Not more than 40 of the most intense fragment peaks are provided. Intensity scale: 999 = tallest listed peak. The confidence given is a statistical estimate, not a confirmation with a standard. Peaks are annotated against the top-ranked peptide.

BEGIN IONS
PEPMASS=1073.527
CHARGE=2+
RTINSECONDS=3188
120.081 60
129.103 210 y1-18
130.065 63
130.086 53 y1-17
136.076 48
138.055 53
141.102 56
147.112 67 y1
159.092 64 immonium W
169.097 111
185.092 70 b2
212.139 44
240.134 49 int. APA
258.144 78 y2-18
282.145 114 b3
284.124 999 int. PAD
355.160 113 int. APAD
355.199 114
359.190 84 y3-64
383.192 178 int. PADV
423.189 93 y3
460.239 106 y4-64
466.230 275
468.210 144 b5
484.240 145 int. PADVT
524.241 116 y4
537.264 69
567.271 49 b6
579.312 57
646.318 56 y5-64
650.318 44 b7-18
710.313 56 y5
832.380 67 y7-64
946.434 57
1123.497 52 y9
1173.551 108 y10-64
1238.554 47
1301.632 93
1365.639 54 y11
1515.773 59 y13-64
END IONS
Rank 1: [+42.0106]-AAPADVTIKNLNGEWTM[+15.9949]EK [confident]
PTMs: acetylation on the N-terminus and oxidation on M17; Calculated mass: 2145.0412 Da; Matched intensity: 74%; Bond coverage: 10 of 18; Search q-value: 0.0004

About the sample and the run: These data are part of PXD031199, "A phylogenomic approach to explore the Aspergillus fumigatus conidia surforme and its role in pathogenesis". Sample details: material: conidial surface peptides (trypsin shaving); medium: potato dextrose agar. The proteins were cleaved with trypsin. Acquisition was done on Q Exactive HF.